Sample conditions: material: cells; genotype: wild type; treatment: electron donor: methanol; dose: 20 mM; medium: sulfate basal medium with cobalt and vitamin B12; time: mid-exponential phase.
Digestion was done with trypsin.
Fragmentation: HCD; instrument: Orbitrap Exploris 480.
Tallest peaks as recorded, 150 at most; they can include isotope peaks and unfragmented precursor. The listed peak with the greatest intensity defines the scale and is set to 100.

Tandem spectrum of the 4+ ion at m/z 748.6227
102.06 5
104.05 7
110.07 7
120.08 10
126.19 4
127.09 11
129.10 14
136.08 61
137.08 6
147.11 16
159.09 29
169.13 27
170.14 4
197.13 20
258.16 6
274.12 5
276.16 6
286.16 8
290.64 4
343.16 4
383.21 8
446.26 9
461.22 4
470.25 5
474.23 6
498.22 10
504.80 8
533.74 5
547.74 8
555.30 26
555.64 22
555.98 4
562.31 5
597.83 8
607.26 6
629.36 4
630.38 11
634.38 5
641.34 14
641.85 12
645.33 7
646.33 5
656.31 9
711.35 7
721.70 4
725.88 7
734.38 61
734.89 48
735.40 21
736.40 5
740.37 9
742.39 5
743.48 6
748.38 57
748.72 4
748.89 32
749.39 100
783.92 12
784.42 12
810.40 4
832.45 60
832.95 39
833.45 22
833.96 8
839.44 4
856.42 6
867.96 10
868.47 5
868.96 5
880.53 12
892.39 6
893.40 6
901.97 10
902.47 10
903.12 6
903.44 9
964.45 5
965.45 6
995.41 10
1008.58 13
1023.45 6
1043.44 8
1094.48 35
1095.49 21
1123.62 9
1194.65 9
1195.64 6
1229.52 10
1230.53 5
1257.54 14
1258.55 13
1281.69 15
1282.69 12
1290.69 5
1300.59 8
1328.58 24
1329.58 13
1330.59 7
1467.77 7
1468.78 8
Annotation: E immonium = 102.06 | M immonium = 104.05 | H immonium = 110.07 | y1-H2O = 129.10 | Y immonium = 136.08 | Y immonium isotope = 137.08 | y1 = 147.11 | W immonium = 159.09 | internal-PV-CO = 169.13 | internal-PV-CO isotope = 170.14 | internal-PV = 197.13 | a2 = 258.16 | internal-WS = 274.12 | y2 = 276.16 | b2 = 286.16 | internal-PVW = 383.21 | y4 = 446.26 | internal-PVWS = 470.25 | y10++ = 504.80 | b9++ = 547.74 | y16+++ = 555.30 | y16+++ isotope = 555.64 | y16+++ 2nd isotope = 555.98 | y11++ = 562.31 | y12++ = 597.83 | y6 = 630.38 | y13++ = 641.34 | y13++ isotope = 641.85 | internal-PVWSAD = 656.31 | y14-NH3++ = 725.88 | y14++ = 734.38 | y14++ isotope = 734.89 | y14++ 2nd isotope = 735.40 | y7 = 743.48 | y15++ = 783.92 | y15++ isotope = 784.42 | y16++ = 832.45 | y16++ isotope = 832.95 | y16++ 2nd isotope = 833.45 | y16++ 3rd isotope = 833.96 | y17++ = 867.96 | y17++ isotope = 868.47 | y17++ 2nd isotope = 868.96 | y8 = 880.53 | b7 = 892.39 | b7 isotope = 893.40 | y10 = 1008.58 | b8 = 1023.45 | b9 = 1094.48 | b9 isotope = 1095.49 | y11 = 1123.62 | y12 = 1194.65 | y12 isotope = 1195.64 | b10 = 1257.54 | b10 isotope = 1258.55 | y13 = 1281.69 | y13 isotope = 1282.69 | b24-NH3++ = 1300.59 | b11 = 1328.58 | b11 isotope = 1329.58 | b11 2nd isotope = 1330.59 | y14 = 1467.77 | y14 isotope = 1468.78
Leading candidate: VWDGRYDMAYAPVWSADGAHLALAVEK
Est. probability: 99%
Not ruled out: n/a
Monoisotopic mass: 2990.4385 Da; Precursor error: +7.7 ppm; Explained intensity: 70%; Backbone bonds with an ion: 18 of 26; Measured neutral mass: 2990.462 Da; Order taken from the database: V1-W2, D3-D7, G18-A19, A22-L23, A24-V25